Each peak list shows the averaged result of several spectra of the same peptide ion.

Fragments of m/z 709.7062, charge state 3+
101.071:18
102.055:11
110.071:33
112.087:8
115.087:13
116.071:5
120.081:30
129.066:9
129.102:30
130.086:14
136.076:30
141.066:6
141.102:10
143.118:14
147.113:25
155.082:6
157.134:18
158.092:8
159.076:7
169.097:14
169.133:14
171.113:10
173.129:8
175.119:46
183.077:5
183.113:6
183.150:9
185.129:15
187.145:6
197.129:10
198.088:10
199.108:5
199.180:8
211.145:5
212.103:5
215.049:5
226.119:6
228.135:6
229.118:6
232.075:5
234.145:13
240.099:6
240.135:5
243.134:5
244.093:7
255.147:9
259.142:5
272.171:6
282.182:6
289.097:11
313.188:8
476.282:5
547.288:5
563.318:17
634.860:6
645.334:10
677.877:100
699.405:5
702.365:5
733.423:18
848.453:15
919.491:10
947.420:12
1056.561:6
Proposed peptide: IAQISHSTLEQADGLSSLTR, 0.90
Modified residues: none; Calculated monoisotopic mass: 2126.0968 Da; Matched intensity: 32%; From protein: Aerotaxis receptor (aer, P50466); Protein positions: 446-465; Residues the ladder does not order: I1-A2, I4-T8, L9-Q11, G14-L15, S17-T19
Assignments:
- 175.119: y1
- 476.282: y4
- 563.318: y5
- 733.423: y7
- 848.453: y8
- 919.491: y9
- 645.334: y12++
- 185.129: b2
- 313.188: b3
- 158.092: y1-NH3
- 259.142: y2-NH3
- 157.134: a2
- 244.093: internal-ADG
- 101.071: imm. Q
- 102.055: imm. E
- 110.071: imm. H
- 112.087: imm. R-NH3

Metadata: Origin (species): Escherichia coli. The technique used to fragment the peptides was HCD.